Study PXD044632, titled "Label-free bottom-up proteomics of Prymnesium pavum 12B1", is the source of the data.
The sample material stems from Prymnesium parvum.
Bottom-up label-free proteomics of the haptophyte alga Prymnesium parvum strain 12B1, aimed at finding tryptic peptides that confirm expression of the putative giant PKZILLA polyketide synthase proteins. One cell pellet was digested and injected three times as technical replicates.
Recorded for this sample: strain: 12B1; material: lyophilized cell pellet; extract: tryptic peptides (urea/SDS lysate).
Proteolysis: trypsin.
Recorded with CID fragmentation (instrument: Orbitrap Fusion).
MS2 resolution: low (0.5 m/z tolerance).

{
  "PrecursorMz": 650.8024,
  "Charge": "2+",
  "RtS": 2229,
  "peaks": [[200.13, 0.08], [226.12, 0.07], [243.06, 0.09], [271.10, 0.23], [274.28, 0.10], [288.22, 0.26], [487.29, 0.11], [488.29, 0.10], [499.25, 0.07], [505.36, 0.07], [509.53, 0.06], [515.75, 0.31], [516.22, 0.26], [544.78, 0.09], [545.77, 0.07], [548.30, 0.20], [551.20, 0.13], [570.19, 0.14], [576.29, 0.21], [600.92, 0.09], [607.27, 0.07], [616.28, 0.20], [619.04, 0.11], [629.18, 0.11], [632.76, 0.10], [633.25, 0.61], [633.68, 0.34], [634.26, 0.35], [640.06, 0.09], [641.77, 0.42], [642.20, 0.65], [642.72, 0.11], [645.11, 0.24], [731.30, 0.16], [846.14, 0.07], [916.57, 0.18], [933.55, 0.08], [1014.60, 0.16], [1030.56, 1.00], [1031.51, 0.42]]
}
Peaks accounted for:
* 731.30 = y6
* 1030.56 = y9 +PSD
* 515.75 = y9(2+)
* 551.20 = y10(2+) +A
* 200.13 = b3 +GAA
* 271.10 = b4 +A
* 570.19 = b7 +PSD
* 243.06 = a4
* 642.20 = prec-18(2+)
* 1031.51 = y9 iso1
Potential peptides:
#1 GAAAPSDGWQQGR (prob. 99%)
Modifications: none
Precursor error: -4.1 ppm
Explained intensity: 39%
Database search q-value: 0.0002
Protein match: AAA+ ATPase domain-containing protein (AB1Y20_018321, A0AB34JQG8)
Protein positions: 1110-1122
Organism: Prymnesium parvum
Observed mass: 1299.590 Da